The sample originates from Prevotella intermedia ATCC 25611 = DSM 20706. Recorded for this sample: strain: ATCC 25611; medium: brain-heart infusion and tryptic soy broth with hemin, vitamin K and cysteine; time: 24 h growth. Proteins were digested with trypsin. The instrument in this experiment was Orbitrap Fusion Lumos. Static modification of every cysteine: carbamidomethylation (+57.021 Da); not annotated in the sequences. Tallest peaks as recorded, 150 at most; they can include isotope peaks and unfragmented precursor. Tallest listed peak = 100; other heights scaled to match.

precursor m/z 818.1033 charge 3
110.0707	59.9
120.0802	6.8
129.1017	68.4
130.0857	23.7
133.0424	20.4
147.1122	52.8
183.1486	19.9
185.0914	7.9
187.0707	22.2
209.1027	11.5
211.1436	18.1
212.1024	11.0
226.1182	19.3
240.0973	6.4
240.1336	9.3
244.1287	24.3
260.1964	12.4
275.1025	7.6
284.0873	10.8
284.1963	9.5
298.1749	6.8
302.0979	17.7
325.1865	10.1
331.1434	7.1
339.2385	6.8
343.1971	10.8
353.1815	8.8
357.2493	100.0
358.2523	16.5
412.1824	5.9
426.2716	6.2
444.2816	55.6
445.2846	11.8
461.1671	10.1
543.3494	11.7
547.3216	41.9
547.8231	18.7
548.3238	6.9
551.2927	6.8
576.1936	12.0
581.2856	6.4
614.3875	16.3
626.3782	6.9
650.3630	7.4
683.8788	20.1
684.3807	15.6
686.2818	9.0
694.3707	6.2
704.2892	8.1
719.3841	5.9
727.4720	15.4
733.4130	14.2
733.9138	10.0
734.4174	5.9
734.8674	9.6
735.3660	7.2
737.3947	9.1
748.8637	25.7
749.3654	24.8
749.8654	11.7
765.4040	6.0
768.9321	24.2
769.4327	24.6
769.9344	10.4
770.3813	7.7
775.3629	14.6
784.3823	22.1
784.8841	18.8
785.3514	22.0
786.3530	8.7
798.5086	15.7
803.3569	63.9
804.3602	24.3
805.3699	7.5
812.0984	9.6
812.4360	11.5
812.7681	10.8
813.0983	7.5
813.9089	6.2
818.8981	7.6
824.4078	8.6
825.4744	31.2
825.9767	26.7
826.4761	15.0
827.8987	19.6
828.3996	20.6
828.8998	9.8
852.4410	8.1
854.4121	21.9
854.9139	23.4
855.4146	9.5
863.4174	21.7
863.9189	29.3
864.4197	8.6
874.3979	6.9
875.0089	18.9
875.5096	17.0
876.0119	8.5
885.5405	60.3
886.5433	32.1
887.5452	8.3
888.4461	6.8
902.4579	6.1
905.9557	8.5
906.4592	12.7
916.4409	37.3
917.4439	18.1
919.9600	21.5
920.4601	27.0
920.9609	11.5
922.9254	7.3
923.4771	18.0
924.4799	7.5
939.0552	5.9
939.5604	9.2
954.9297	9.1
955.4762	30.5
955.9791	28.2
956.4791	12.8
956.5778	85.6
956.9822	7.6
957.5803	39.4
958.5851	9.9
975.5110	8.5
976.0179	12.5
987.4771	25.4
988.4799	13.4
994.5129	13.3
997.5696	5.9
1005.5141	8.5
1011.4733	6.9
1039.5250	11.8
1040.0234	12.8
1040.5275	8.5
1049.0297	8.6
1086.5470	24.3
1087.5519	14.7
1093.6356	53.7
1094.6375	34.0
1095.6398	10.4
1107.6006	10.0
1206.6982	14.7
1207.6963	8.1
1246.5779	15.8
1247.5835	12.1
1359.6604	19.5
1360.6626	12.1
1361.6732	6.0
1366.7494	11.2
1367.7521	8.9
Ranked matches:
  [Glu->pyro-Glu]-EYGEDKVIAVCIHASALAVSPLK [moderate]
Peaks accounted for: immonium H 110.07, y1-18 129.10, y1-17 130.09, immonium C(cam) 133.04, y1 147.11, int. PL-28 183.15, int. SP 185.09, int. GE 187.07, int. HA 209.10, int. PL 211.14, int. DK 244.13, y2 260.20, b2 275.10, int. GED-18 284.09, int. VIA 284.20, int. SPL 298.17, int. GED 302.10, int. AVC 331.14, y3-18 339.24, int. DKV 343.20, y3 357.25, y3 iso1 358.25, y4-18 426.27, y4 444.28, y4 iso1 445.28, b4 461.17, y5 543.35, y11(2+) 547.32, y11(2+) iso1 547.82, y11(2+) iso2 548.32, b5 576.19, y6 614.39, y13(2+) 683.88, y13(2+) iso1 684.38, b6-18 686.28, b6 704.29, y7 727.47, y14(2+) 733.41, y14(2+) iso1 733.91, y14(2+) iso2 734.42, b13(2+) 748.86, b13(2+) iso1 749.37, b13(2+) iso2 749.87, y15(2+) 768.93, y15(2+) iso1 769.43, y15(2+) iso2 769.93, a7 775.36, b14(2+) 784.38, b14(2+) iso1 784.88, b7-18 785.35, b7-18 iso1 786.35, y8 798.51, b7 803.36, b7 iso1 804.36, b7 iso2 805.37, precursor-18(3+) 812.10, precursor-18(3+) iso1 812.44, precursor-18(3+) iso2 812.77, precursor-18(3+) iso3 813.10, y16(2+) 825.47, y16(2+) iso1 825.98, y16(2+) iso2 826.48, b15(2+) 827.90, b15(2+) iso1 828.40, b15(2+) iso2 828.90, b16-18(2+) 854.41, b16-18(2+) iso1 854.91, b16-18(2+) iso2 855.41, b16(2+) 863.42, b16(2+) iso1 863.92, b16(2+) iso2 864.42, y17(2+) 875.01, y17(2+) iso1 875.51, y17(2+) iso2 876.01, y9 885.54, y9 iso1 886.54, y9 iso2 887.55, a8 888.45, b8 916.44, b8 iso1 917.44, b17(2+) 919.96, b17(2+) iso1 920.46, b17(2+) iso2 920.96, y18(2+) 939.06, y18(2+) iso1 939.56, b18(2+) 955.48, b18(2+) iso1 955.98, b18(2+) iso2 956.48, y10 956.58, b18(2+) iso3 956.98, y10 iso1 957.58, y10 iso2 958.59, b9 987.48, b9 iso1 988.48, b20-18(2+) 1039.53, b20-18(2+) iso1 1040.02, b20-18(2+) iso2 1040.53, b10 1086.55, b10 iso1 1087.55, y11 1093.64, y11 iso1 1094.64, y11 iso2 1095.64, b11 1246.58, b11 iso1 1247.58, b12 1359.66, b12 iso1 1360.66, b12 iso2 1361.67, y13 1366.75, y13 iso1 1367.75